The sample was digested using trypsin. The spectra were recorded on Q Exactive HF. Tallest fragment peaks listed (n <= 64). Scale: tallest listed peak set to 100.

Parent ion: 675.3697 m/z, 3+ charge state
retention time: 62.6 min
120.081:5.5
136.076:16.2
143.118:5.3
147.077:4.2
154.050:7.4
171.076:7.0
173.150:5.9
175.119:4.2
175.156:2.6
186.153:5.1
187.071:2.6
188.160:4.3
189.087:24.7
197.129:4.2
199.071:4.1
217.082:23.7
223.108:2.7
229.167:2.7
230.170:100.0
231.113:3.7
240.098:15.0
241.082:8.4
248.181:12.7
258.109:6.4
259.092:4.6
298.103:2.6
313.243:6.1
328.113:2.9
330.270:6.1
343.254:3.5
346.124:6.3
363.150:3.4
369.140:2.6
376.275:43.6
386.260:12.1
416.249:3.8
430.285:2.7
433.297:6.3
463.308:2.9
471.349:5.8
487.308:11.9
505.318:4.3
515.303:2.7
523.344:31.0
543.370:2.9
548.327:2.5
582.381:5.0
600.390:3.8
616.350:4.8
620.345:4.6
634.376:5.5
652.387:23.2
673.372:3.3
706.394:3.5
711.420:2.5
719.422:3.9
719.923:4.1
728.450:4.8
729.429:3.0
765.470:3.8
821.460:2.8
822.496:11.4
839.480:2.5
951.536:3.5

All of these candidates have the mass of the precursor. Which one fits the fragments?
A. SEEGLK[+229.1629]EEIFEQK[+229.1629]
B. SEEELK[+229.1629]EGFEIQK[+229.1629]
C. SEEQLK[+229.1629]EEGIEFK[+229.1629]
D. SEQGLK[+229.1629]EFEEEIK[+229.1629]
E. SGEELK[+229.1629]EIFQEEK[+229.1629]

Choice C (SEEQLK[+229.1629]EEGIEFK[+229.1629]). Ion types: b and y; matched: 3 for A, 3 for B, 9 for C, 2 for D and 2 for E.

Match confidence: very high, 99%
Assignments: 120.081 is imm(F); 189.087 is a2; 199.071 is b2-H2O; 217.082 is b2; 230.170 is intact tag; 328.113 is b3-H2O; 346.124 is b3; 376.275 is y1; 523.344 is y2; 582.381 is internal LK[+229.1629]E-H2O; 600.390 is internal LK[+229.1629]E; 616.350 is internal K[+229.1629]EE; 634.376 is y3-H2O; 652.387 is y3; 673.372 is internal K[+229.1629]EEG; 719.422 is y8 2+; 719.923 is y8 2+ iso1; 728.450 is internal EQLK[+229.1629]; 729.429 is internal LK[+229.1629]EE; 765.470 is y4; 822.496 is y5; 951.536 is y6